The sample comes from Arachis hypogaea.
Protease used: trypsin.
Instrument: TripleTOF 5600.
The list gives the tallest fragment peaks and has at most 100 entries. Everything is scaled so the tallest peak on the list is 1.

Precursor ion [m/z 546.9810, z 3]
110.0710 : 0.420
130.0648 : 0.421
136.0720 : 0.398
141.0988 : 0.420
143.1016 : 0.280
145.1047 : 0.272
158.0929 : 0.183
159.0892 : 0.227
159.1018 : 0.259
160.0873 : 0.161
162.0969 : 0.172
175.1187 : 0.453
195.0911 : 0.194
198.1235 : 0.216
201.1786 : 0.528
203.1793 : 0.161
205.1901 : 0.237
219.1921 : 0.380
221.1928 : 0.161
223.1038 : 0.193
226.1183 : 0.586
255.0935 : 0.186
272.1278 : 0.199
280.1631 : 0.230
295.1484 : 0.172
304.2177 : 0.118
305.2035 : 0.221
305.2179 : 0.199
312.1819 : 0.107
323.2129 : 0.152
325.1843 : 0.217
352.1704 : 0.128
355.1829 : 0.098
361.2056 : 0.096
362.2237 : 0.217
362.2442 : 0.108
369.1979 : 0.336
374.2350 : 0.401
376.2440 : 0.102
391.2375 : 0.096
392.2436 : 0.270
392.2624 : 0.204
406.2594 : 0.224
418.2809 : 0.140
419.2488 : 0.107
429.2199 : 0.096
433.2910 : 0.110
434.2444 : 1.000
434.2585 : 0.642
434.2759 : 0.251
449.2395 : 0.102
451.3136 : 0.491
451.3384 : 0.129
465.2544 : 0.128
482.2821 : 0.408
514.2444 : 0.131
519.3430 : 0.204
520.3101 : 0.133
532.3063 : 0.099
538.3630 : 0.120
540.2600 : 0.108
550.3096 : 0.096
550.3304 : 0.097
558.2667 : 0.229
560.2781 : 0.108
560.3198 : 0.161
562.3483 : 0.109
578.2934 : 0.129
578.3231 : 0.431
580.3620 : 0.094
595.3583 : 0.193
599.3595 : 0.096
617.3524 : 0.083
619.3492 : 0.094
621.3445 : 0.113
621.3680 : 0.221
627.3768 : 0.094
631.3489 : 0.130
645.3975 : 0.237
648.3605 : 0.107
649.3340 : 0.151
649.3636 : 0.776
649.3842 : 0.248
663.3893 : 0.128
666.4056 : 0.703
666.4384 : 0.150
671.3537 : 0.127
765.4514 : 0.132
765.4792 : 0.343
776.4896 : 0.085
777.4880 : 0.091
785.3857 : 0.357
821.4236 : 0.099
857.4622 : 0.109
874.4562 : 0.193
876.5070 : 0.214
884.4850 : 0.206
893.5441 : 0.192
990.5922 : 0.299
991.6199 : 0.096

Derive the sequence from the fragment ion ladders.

Precursor m/z = 546.9810, charge = 3+, neutral mass = 1637.921 Da.

y ladder, starting at 19.018 for water plus a proton, read from the C-terminus:
y1 175.1187: +156.1009 = R
y2 312.1819: +137.0632 = H
y3 369.1979: +57.0160 = G
y4 482.2821: +113.0842 = L/I
y5 595.3583: +113.0762 = L/I
y6 666.4056: +71.0473 = A
y7 765.4792: +99.0736 = V
y8 893.5441: +128.0649 = Q
y9 990.5922: +97.0481 = P
Going from the last y ion to the whole peptide (MH+): 648.34 = a gap (residues unknown)

b ladder, read from the N-terminal end, beginning with a proton (1.007):
b1 392.2436: +391.2363 = S with the terminal +304.21
b2 578.3231: +186.0795 = W
b3 649.3636: +71.0405 = A
b5 874.4562: +225.0926 = a gap that may be P + Q (this step gives no order)

Peptide matched to the spectrum: [iTRAQ8plex]-SWAPQVAILGHR, computed mass 1637.931 Da. Caveat: nothing in these steps tells L from I.

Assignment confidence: 0.99
What each peak is: b3 (649.3636); y6 (666.4056); y1 (175.1187); b2 (578.3231); immonium H (110.0710); y4 (482.2821); y7 (765.4792); y3 (369.1979); y9 (990.5922); b1 (392.2436); y6-NH3 (649.3842); immonium W (159.0892); a3 (621.3680); internal PQV (325.1843); y8-NH3 (876.5070); b5 (874.4562); y5 (595.3583); y8 (893.5441); y1-NH3 (158.0929); y2-NH3 (295.1484); b2-H2O (560.3198); b3-H2O (631.3489); y4-NH3 (465.2544); y3-NH3 (352.1704); b5-NH3 (857.4622); y2 (312.1819); a2 (550.3304)